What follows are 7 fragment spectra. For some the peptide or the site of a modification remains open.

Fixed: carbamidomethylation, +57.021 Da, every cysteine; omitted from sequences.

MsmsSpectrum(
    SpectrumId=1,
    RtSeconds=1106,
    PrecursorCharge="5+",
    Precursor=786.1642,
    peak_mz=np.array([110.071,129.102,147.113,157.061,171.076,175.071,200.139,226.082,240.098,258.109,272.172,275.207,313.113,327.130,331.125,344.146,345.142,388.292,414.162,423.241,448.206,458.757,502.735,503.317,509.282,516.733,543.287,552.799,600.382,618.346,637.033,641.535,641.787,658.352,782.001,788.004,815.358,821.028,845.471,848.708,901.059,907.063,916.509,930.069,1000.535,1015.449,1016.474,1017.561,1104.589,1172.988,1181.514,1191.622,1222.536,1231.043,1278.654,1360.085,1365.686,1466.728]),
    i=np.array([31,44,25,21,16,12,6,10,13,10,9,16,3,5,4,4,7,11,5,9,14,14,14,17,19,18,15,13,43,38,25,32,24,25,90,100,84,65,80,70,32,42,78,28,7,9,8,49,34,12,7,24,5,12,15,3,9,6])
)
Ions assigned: 147.113 is y1, 275.207 is y2, 388.292 is y3, 503.317 is y4, 618.346 is y5, 845.471 is y7, 423.241 is y7++, 916.509 is y8, 458.757 is y8++, 1017.561 is y9, 509.282 is y9++, 1104.589 is y10, 552.799 is y10++, 1191.622 is y11, 1278.654 is y12, 1365.686 is y13, 1466.728 is y14, 448.206 is b7++, 516.733 is b8++, 1015.449 is b17++, 1181.514 is b21++, 788.004 is b21+++, 1231.043 is b22++, 821.028 is b22+++, 129.102 is y1-H2O, 1000.535 is y9-NH3, 1172.988 is b21-NH3++, 1222.536 is b22-NH3++, 1360.085 is b25-NH3++, 157.061 is int SS-H2O, 175.071 is int SS, 240.098 is int EQ-H2O, 258.109 is int EQ, 344.146 is int DLD, 110.071 is imm(H)
Match: ESREQHQHSDLDSNQTHSSGTVTSSSSTANIDDLKK
ID confidence: very likely, 90%
Intensity explained: 58%; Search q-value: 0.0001; From protein: Cytoskeleton-associated protein 5 (CKAP5, Q14008); Location: 1987-2022; Species: Homo sapiens

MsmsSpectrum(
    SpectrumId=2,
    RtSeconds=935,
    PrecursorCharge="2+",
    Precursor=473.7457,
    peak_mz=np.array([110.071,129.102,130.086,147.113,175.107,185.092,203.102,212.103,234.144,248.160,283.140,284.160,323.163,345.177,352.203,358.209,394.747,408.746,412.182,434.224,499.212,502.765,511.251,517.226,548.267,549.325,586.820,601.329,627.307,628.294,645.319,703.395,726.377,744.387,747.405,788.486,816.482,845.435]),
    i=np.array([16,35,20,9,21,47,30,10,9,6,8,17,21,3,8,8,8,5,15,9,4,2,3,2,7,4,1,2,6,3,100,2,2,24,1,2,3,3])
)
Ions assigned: 147.113 is y1, 234.144 is y2, 434.224 is y4, 548.267 is y5, 645.319 is y6, 323.163 is y6++, 744.387 is y7, 845.435 is y8, 203.102 is b2, 129.102 is y1-H2O, 130.086 is y1-NH3, 345.177 is y3-H2O, 627.307 is y6-H2O, 628.294 is y6-NH3, 726.377 is y7-H2O, 185.092 is b2-H2O, 284.160 is b3-H2O, 175.107 is a2, 212.103 is int PN, 283.140 is int PNA, 412.182 is int PNAE, 499.212 is int PNAES
Match: TTVPNAESK
ID confidence: near certain, 99%
Intensity explained: 85%; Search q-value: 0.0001; From protein: THO complex subunit 2 (THOC2, Q8NI27); Location: 1344-1352; Species: Homo sapiens

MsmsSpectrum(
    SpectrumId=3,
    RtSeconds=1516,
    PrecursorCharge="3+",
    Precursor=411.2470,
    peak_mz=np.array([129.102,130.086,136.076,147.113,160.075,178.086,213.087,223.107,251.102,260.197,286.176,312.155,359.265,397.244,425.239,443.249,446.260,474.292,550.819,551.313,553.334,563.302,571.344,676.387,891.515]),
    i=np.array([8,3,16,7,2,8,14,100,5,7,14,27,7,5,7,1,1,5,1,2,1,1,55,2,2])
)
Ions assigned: 147.113 is y1, 260.197 is y2, 563.302 is y5, 676.387 is y6, 891.515 is y8, 446.260 is y8++, 129.102 is y1-H2O, 130.086 is y1-NH3, 550.819 is y10-H2O++, 551.313 is y10-NH3++
Match: IQVSKLESSLK
ID confidence: very likely, 90%
Intensity explained: 12%; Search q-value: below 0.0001; From protein: Chromosome-associated kinesin KIF4A (KIF4A, O95239); Location: 879-889; Species: Homo sapiens

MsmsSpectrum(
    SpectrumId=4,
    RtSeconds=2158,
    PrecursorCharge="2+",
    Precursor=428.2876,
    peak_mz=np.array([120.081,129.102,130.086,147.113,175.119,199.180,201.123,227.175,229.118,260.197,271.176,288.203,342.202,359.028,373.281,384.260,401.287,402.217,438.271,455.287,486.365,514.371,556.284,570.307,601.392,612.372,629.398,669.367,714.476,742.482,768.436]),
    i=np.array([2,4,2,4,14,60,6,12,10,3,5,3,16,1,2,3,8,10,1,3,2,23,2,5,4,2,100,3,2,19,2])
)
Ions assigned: 175.119 is y1, 288.203 is y2, 401.287 is y3, 514.371 is y4, 629.398 is y5, 742.482 is y6, 227.175 is b2, 342.202 is b3, 455.287 is b4, 271.176 is y2-NH3, 384.260 is y3-NH3, 612.372 is y5-NH3, 199.180 is a2, 201.123 is int ID-CO, 229.118 is int ID
Match: LIDILLR
ID confidence: toss-up, 50%
Close rivals: LLDILLR, toss-up, 50%
I/L variants: identical fragment masses.

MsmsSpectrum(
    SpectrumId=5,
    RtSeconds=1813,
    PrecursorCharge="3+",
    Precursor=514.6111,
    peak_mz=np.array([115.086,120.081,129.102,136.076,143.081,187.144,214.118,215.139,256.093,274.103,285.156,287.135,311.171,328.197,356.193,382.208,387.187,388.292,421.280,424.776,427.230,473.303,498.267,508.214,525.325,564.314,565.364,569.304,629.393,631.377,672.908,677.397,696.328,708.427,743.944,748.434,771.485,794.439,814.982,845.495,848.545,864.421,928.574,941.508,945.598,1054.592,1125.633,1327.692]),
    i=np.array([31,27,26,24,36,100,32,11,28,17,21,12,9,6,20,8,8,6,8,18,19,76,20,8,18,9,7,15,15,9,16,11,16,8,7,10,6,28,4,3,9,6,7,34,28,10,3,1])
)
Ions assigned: 388.292 is y3, 631.377 is y5, 794.439 is y6, 941.508 is y7, 1054.592 is y8, 1125.633 is y9, 1327.692 is y11, 215.139 is b2, 129.102 is y1-H2O, 187.144 is a2, 256.093 is int DSA-H2O, 274.103 is int DSA, 387.187 is int LDSA, 120.081 is imm(F), 136.076 is imm(Y)
Match: TLDSALFYQDKLK
ID confidence: near certain, 99%
Intensity explained: 39%; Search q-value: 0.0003; From protein: Ubiquitin carboxyl-terminal hydrolase 24 (USP24, Q9UPU5); Location: 2245-2257; Species: Homo sapiens

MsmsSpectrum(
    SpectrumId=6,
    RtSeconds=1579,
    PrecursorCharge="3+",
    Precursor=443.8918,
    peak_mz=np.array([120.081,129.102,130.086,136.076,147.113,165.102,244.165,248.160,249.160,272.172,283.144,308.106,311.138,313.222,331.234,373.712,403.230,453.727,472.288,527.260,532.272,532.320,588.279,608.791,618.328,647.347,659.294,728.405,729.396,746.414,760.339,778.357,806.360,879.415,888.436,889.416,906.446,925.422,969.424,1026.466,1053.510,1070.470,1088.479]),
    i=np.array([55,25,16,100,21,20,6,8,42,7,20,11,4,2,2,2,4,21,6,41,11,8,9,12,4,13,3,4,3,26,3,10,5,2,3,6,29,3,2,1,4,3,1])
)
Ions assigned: 147.113 is y1, 248.160 is y2, 532.320 is y5, 647.347 is y6, 746.414 is y7, 373.712 is y7++, 906.446 is y8, 453.727 is y8++, 1053.510 is y9, 527.260 is y9++, 608.791 is y10++, 129.102 is y1-H2O, 130.086 is y1-NH3, 728.405 is y7-H2O, 729.396 is y7-NH3, 888.436 is y8-H2O, 889.416 is y8-NH3, 249.160 is a2, 283.144 is int YF-CO, 308.106 is int FC, 311.138 is int YF, 120.081 is imm(F), 136.076 is imm(Y)
Match: LYFCVDRGATK
ID confidence: near certain, 99%
Intensity explained: 82%; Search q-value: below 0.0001; From protein: Insulin receptor substrate 4 (IRS4, O14654); Location: 655-665; Species: Homo sapiens

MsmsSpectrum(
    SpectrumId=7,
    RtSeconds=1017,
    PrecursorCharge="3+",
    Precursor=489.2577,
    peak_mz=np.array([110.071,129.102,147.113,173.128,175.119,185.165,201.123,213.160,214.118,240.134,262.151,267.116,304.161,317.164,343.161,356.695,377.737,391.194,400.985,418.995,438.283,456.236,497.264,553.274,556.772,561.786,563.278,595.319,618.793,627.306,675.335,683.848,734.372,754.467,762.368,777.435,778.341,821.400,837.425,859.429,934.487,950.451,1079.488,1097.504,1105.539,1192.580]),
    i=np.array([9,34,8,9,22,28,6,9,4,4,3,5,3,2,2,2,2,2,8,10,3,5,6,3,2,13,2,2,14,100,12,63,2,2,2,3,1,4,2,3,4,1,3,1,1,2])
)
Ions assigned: 175.119 is y1, 304.161 is y2, 595.319 is y4, 837.425 is y6, 497.264 is y7++, 561.786 is y8++, 627.306 is y9++, 683.848 is y10++, 456.236 is y10+++, 213.160 is b2, 1105.539 is y8-NH3, 553.274 is y8-NH3++, 618.793 is y9-NH3++, 675.335 is y10-NH3++, 185.165 is a2
Match: VLMERNQYKER
ID confidence: near certain, 99%
Intensity explained: 66%; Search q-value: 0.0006

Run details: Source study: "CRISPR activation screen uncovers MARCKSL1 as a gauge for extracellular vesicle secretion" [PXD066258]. The sample analysed here came from Homo sapiens. The protease here was trypsin. Precursors were fragmented using HCD.